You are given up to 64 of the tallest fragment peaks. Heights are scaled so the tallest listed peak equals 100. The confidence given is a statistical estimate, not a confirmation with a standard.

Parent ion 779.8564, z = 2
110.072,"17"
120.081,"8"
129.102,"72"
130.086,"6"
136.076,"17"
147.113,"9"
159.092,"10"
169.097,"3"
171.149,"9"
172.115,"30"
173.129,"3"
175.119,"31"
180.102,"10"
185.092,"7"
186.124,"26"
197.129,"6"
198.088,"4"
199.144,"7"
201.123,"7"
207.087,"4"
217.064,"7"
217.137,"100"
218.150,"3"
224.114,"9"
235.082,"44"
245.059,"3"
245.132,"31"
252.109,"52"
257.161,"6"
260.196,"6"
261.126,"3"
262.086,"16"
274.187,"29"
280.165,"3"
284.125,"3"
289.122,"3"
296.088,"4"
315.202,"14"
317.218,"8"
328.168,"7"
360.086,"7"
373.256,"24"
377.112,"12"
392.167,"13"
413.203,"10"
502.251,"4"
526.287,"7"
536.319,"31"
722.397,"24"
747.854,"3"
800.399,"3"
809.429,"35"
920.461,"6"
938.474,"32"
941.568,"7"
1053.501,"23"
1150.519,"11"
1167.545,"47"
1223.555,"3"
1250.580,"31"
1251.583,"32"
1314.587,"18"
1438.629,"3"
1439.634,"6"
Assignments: 175.119 = y1 | 274.187 = y2 | 373.256 = y3 | 536.319 = y4 | 722.397 = y5 | 809.429 = y6 | 938.474 = y7 | 1053.501 = y8 | 1167.545 = y9 | 1314.587 = y10 | 245.132 = b2 | 392.167 = b3 | 257.161 = y2-NH3 | 920.461 = y7-H2O | 1150.519 = y9-NH3 | 1250.580 = y10-CH4SO | 328.168 = b3-CH4SO | 217.137 = a2 | 747.854 = p-CH4SO^2 | 171.149 = VV-CO internal | 199.144 = VV internal | 261.126 = IM(+15.99) internal | 262.086 = M(+15.99)N internal | 377.112 = M(+15.99)ND internal | 136.076 = immonium Y | 159.092 = immonium W | 1251.583 = y10-CH4SO 13C
Peptide matches:
1. MIM(+15.99)NDESWYVVR (very high, 99%)
Monoisotopic mass: 1557.6956 Da
Intensity explained: 59%
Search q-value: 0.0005
From protein: Transcription termination/antitermination protein NusG (nusG, A3DIY9)
Position in protein: 76-87

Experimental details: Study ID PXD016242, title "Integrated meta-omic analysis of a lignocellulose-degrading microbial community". The sample: organism: SEM1b microbial consortium (Ruminiclostridium thermocellum, Coprothermobacter proteolyticus, Methanothermobacter thermautotrophicus and others); material: cells from culture; medium: spruce cellulose medium; time: 13 h. Protein digestion was performed with trypsin. Spectra were acquired by HCD fragmentation; the instrument was Q Exactive.